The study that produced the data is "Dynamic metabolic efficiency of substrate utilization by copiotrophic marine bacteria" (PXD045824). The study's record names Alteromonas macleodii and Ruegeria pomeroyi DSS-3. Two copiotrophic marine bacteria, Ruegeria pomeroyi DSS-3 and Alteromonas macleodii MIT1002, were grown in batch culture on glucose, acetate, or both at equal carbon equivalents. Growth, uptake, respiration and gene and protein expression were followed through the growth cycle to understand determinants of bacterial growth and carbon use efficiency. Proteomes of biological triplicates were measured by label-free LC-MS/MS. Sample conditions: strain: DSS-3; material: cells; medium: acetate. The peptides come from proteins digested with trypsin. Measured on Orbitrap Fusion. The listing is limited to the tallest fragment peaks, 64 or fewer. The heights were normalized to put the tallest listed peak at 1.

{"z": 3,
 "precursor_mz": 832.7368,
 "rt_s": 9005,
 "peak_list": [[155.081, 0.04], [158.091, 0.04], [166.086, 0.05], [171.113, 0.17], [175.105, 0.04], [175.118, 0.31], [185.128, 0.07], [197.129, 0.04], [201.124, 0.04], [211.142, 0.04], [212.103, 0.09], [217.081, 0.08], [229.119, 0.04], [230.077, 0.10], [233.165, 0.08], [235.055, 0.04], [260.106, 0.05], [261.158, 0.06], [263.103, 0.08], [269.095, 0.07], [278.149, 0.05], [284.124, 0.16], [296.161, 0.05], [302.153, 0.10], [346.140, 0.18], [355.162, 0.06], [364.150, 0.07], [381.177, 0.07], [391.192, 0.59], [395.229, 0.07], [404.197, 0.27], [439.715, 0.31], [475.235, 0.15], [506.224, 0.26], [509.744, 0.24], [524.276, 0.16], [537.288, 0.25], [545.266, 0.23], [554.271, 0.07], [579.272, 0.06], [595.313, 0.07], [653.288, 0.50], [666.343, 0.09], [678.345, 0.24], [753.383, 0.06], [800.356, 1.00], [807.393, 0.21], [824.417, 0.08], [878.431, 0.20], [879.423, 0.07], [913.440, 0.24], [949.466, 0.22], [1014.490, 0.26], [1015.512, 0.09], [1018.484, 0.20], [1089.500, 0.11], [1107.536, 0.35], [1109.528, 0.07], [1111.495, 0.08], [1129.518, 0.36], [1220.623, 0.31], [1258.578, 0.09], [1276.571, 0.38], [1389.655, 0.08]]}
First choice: PGEPPTVEAASALFDTLFFDSER
Certainty: high, 99%
Elemental formula: C113H166N26O38
Theoretical neutral mass: 2495.1856 Da
Source protein: DNA-directed RNA polymerase subunit beta (rpoB, Q5LMQ5)
Residues: 392-414
Protein's organism: Ruegeria pomeroyi
Precursor neutral mass: 2495.189 Da
Order not shown by the fragments: P1-G2, P5-T6, S11-A12, S21-E22
Peak annotations:
y6: 800.36
y3: 391.19
y5: 653.29
y10: 1276.57
y9: 1129.52
b12: 1107.54
b13: 1220.62
y1: 175.12
y4: 506.22
y8: 1014.49
y7: 913.44
b7: 678.35
b10: 949.47
b8: 807.39
b9: 878.43
b11-H2O: 1018.48
int(FDT-H2O): 346.14
b3: 284.12
b12-H2O: 1089.50
y10-H2O: 1258.58
int(LF-CO): 233.17
int(DT): 217.08
y11: 1389.66
y9-H2O: 1111.50
int(FD): 263.10
int(AL): 185.13
int(FDT): 364.15
b4: 381.18
int(PPTV): 395.23
b6: 579.27
int(LF): 261.16
int(PPT-H2O): 278.15
int(PPT): 296.16
int(VE): 229.12
b2: 155.08
int(TV): 201.12
y1-NH3: 158.09